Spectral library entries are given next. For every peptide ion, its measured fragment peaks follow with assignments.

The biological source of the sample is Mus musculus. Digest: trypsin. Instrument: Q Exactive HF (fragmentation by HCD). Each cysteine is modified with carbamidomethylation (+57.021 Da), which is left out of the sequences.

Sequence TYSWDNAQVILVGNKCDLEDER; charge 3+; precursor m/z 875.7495
-----
110.072/3
115.051/2
120.081/4
129.103/9
130.065/5
132.081/6
136.076/25 immonium Y
143.082/5
158.093/2 y1-NH3
159.092/17 immonium W
174.092/4
175.119/12 y1
183.113/2
185.165/2 internal VI-CO
187.087/3
191.085/7
192.102/8
193.098/5
200.103/3 internal AQ
200.140/2 internal QV-CO
201.124/2
213.087/2
213.160/3 internal VI
215.139/3 internal LE-CO
216.098/2
219.080/12
225.098/2
226.119/2
227.103/3
227.176/2 internal IL
228.134/3 internal QV
230.077/5 internal DN
237.124/100 a2
240.135/2
243.134/9 internal LE
246.124/9 internal SW-CO
251.103/2 internal YS
265.119/19 b2
274.119/8 internal SW
274.188/2
299.171/3 internal AQV
301.114/6 internal DNA
302.114/3 internal WD
304.162/36 y2
314.145/5 internal NAQ
326.244/2 internal VIL
328.114/2
332.164/7
334.140/5 b3-H2O
341.146/4
341.218/2 internal QVI
352.151/5 b3
389.146/4 internal SWD
412.146/3
412.255/2 internal AQVI
413.215/5 internal NAQV
416.157/2 internal WDN
419.190/4 y3
429.175/5 internal DNAQ
443.195/3
461.207/6
480.258/3
511.216/2
528.242/5
548.231/2 y4
556.216/2
558.337/5
574.226/6
661.316/12 y5
668.306/2
685.260/2
724.345/2 y12 2+
776.345/4 y6
780.888/2 y13 2+
784.329/3
818.421/2
830.424/2 y14 2+
834.437/3
886.445/2
915.473/42
936.374/9 y7
1045.003/2
1064.472/3 y8
1078.536/12
1144.531/2
1175.552/2
1178.508/6 y9
1181.560/2
1192.578/21
1202.555/6
1218.513/3 y10-NH3
1235.533/29 y10
1291.649/9
1334.602/14 y11
1420.692/4
1447.686/11 y12
1560.769/7 y13
1561.774/7 b14
1659.838/3 y14
1660.838/4 y14 M+1
-----
Match probability: 99%